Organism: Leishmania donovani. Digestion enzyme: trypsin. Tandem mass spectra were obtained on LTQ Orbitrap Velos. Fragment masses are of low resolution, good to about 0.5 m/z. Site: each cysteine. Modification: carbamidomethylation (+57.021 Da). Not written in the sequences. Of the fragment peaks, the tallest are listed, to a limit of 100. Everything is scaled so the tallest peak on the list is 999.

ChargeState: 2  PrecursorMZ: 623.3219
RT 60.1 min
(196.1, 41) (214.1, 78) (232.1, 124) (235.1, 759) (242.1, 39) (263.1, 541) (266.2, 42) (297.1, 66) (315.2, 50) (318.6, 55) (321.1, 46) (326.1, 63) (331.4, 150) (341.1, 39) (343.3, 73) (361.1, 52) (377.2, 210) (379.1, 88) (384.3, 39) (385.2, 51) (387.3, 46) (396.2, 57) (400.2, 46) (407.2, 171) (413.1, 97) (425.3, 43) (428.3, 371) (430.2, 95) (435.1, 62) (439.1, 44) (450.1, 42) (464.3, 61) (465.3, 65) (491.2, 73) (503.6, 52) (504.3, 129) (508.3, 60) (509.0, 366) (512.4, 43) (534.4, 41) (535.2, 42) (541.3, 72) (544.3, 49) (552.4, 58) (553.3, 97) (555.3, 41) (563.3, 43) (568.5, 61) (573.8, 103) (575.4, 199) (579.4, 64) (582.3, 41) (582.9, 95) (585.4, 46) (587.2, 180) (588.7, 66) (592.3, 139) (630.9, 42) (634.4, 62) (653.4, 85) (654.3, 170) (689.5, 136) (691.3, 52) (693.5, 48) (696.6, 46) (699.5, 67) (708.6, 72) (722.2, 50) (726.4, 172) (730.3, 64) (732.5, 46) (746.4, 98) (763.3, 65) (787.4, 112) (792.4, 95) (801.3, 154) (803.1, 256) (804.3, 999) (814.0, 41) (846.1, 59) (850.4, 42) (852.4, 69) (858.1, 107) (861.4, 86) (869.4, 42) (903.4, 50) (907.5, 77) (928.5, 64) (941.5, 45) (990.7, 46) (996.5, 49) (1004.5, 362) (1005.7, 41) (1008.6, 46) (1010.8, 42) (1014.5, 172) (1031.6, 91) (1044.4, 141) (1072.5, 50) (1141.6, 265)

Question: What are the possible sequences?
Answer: QITVNDM[+15.9949]PVGR
Match confidence: firm

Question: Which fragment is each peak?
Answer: y2 232.1; b2 242.1; a3 315.2; b3-NH3 326.1; y3 331.4; b3 343.3; b4-NH3 425.3; y4 428.3; y5 575.4; b6-H2O 653.4; b6-NH3 654.3; y7-NH3 787.4; b7-NH3 801.3; y7 804.3; y8 903.4; b9-H2O 996.5; y9 1004.5; y9 iso1 1005.7; b9 1014.5

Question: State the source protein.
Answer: thioredoxin-dependent peroxiredoxin (CGC20_30375, A0A3S7WTK5), residues 141 to 151 (not unique: other genes encoding it, 9).

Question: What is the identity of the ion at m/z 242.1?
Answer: The peak at m/z 242.1 is assigned to b2, which represents the first 2 residues (QI), charge 1+.

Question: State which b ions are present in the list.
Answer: b2, b3 and b9.